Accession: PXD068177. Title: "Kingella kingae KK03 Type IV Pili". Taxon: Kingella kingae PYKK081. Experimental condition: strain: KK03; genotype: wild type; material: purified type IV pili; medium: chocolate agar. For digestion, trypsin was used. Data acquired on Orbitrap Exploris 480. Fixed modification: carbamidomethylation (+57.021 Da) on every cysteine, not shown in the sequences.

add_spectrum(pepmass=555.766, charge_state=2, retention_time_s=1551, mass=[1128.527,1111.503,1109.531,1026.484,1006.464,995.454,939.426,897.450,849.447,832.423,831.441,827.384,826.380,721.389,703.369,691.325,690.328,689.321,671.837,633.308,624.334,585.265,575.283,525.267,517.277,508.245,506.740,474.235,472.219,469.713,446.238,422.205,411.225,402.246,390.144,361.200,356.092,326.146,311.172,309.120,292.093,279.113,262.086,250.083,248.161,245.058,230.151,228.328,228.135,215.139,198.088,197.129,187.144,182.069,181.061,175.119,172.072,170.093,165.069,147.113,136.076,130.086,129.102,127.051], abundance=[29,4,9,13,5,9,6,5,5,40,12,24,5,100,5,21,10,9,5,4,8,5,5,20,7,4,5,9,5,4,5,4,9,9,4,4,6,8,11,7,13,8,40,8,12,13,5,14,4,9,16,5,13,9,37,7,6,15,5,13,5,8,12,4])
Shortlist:
  NM[Oxidation]QPVNYTK	high, 99%
PTMs: oxidation on M2 | Theoretical neutral mass: 1109.5175 Da | Explained intensity: 50% | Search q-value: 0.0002 | Protein: Class B acid phosphatase (aphA, A0AAX2J241) | Residues: 164-172 | Species: Kingella kingae | Order not fixed by the main ion series: N1-M2
Ions assigned: 129.102 y1-H2O, 130.086 y1-NH3, 136.076 imm(Y), 147.113 y1, 197.129 int PV, 198.088 b2-CH4SO, 230.151 y2-H2O, 245.058 b2-NH3, 248.161 y2, 262.086 b2, 311.172 int PVN, 326.146 b3-CH4SO, 361.200 y6 2+, 390.144 b3, 411.225 y3, 472.219 int M[Oxidation]QPV, 474.235 int PVNY, 508.245 y4-NH3, 525.267 y4, 575.283 int PVNYT, 624.334 y5, 721.389 y6, 831.441 y7-H2O, 832.423 y7-NH3, 849.447 y7